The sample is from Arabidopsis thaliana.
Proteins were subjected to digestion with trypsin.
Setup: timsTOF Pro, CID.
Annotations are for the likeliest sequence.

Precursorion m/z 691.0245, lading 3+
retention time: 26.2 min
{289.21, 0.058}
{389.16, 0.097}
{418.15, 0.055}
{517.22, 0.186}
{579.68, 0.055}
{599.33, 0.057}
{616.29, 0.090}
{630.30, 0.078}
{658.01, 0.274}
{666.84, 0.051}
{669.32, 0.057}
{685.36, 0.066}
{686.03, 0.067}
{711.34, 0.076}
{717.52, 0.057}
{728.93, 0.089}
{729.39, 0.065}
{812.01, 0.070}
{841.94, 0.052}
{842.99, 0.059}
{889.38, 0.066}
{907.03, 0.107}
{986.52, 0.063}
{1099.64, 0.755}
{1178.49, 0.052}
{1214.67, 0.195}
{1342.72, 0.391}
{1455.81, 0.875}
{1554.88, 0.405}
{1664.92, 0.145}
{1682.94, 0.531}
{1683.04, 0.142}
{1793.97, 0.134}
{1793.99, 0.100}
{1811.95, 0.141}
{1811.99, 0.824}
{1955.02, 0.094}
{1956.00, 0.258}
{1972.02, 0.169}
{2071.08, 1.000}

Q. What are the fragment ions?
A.
| m/z | ion |
|---|---|
| 1099.64 | y9 |
| 1214.67 | y10 +D |
| 1342.72 | y11 +Q |
| 1455.81 | y12 +L |
| 1554.88 | y13 +V |
| 1682.94 | y14 +Q |
| 1811.99 | y15 +E |
| 1972.02 | y16 +C[Carbamidomethyl] |
| 986.52 | y16++ |
| 658.01 | y16+++ |
| 389.16 | b3 +VC[Carbamidomethyl]E |
| 517.22 | b4 +Q |
| 616.29 | b5 +V |
| 685.36 | y5-NH3 |
| 1664.92 | y14-H2O |
| 1793.97 | y15-H2O |
| 2071.08 | precursor |
| 418.15 | internal-C[Carbamidomethyl]EQ |

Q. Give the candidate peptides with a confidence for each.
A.
1) VC[Carbamidomethyl]EQVLQDPTAKREELR | 0.99